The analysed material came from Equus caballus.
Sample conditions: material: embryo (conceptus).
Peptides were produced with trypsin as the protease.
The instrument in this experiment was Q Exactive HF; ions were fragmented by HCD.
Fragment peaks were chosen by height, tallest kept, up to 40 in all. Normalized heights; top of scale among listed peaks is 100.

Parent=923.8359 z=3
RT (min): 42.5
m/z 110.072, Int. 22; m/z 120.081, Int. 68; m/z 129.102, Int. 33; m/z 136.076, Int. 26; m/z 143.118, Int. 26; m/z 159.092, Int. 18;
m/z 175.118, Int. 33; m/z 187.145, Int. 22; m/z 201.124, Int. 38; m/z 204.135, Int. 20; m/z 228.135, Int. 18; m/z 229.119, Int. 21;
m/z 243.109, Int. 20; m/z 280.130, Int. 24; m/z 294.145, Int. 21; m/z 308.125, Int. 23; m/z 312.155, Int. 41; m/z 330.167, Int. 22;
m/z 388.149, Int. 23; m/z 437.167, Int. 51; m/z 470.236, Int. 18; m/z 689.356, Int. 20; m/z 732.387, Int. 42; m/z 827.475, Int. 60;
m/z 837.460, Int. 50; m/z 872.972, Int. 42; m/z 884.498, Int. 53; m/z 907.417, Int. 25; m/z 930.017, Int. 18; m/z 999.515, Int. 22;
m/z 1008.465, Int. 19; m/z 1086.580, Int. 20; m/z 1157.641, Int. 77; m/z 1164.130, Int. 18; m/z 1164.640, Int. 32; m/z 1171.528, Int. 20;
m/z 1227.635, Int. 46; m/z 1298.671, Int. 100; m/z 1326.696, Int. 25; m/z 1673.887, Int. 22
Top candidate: EVTINQNLLAPLHVDID(cam)PSIQQVR (very weak, 35%)
Observed mass: 2768.486 Da
Peaks accounted for: {"110.07": "imm(H)", "175.12": "y1", "201.12": "a2", "229.12": "b2", "312.16": "b3-H2O", "330.17": "b3", "470.24": "int INQN", "732.39": "y12 2+", "827.48": "y7", "837.46": "y14 2+", "872.97": "y15 2+", "999.52": "y8", "1164.13": "y20 2+", "1164.64": "y20 2+ 13C", "1227.64": "y10", "1326.70": "y11", "1673.89": "y14"}